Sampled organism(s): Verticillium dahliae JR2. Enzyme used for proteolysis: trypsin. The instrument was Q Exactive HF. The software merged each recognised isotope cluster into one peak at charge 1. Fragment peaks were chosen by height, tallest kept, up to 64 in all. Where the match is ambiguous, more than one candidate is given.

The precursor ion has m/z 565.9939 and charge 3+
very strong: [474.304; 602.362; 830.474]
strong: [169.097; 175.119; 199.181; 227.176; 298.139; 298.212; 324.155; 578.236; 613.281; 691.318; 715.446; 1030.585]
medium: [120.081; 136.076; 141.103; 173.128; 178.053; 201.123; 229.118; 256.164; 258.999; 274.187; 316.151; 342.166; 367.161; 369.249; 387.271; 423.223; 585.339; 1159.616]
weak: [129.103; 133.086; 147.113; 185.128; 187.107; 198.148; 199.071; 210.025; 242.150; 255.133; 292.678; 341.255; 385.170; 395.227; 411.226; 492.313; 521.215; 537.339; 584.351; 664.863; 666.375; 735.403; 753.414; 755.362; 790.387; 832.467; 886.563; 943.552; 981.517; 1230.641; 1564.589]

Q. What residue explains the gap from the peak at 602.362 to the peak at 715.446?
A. That is a gap of 113.084, so it matches leucine or isoleucine (L/I) (residue mass 113.084).

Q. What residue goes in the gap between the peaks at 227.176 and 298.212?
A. The gap equals 71.036 and corresponds to alanine (A), which has a residue mass of 71.037.

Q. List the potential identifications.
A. LLAAPAESLDLQSLVR
Probability: 0.99

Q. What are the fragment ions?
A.
- int AP-CO, 141.103
- int AP, 169.097
- int SL-CO, 173.128
- y(1), 175.119
- int LA, 185.128
- a(2), 199.181
- int SL, 201.123
- b(2), 227.176
- int LD, 229.118
- int LQ, 242.150
- int LAA, 256.164
- y(2), 274.187
- y(5)-H2O^2, 292.678
- int PAE, 298.139
- b(3), 298.212
- int SLD, 316.151
- a(4), 341.255
- b(4), 369.249
- int PAES, 385.170
- y(3), 387.271
- y(4), 474.304
- b(6), 537.339
- y(5)-H2O, 584.351
- y(5)-NH3, 585.339
- y(5), 602.362
- int PAESLD, 613.281
- b(7), 666.375
- y(6), 715.446
- y(14)^2, 735.403
- b(8), 753.414
- y(7), 830.474
- y(8), 943.552
- b(10), 981.517
- y(9), 1030.585

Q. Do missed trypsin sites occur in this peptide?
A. It has none.

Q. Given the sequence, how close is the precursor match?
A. The mass error is +1.9 ppm, as the calculated m/z is 565.9928.

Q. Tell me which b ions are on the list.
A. b2, b3, b4, b6, b7, b8 and b10.

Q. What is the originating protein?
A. Glycolipid transfer protein domain-containing protein (BJF96_g5404, A0A2J8CS32), residues 75 to 90.